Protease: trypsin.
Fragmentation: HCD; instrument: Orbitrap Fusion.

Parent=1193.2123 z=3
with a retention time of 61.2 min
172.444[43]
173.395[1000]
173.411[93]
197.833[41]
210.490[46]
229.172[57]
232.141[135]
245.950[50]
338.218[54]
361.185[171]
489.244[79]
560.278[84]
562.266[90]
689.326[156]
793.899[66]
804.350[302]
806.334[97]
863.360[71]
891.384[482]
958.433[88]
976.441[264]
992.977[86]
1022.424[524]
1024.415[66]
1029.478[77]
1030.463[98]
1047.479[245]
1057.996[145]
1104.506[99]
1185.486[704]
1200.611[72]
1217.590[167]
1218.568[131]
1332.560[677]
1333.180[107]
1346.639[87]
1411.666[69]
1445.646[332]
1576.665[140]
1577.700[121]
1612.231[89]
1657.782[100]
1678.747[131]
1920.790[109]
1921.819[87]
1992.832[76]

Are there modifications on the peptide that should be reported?
None to report.

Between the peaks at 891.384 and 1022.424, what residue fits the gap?
Here the gap is 131.040, a match for methionine (M) with its residue mass of 131.040.

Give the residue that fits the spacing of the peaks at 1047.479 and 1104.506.
It works out to 57.027, which fits glycine (G) (residue mass 57.021).

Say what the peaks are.
y2 +GR 232.141, y3 +E 361.185, y4 +Q 489.244, y5 +A 560.278, y6 +E 689.326, y7 +D 804.350, y8 +S 891.384, y9 +M 1022.424, y10 +Y 1185.486, y11 +F 1332.560, y12 +L 1445.646, y13 +M 1576.665, b6 562.266, b8 +DE 806.334, b9 +G 863.360, b10 +L 976.441, b11 +A 1047.479, b12 +G 1104.506, b13 +I 1217.590, b10-H2O 958.433, b11-H2O 1029.478, b11-NH3 1030.463

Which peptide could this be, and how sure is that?
- ASFNAADEGLAGIQQLAGDATMLFYMSDEAQEGR: very strong, 99%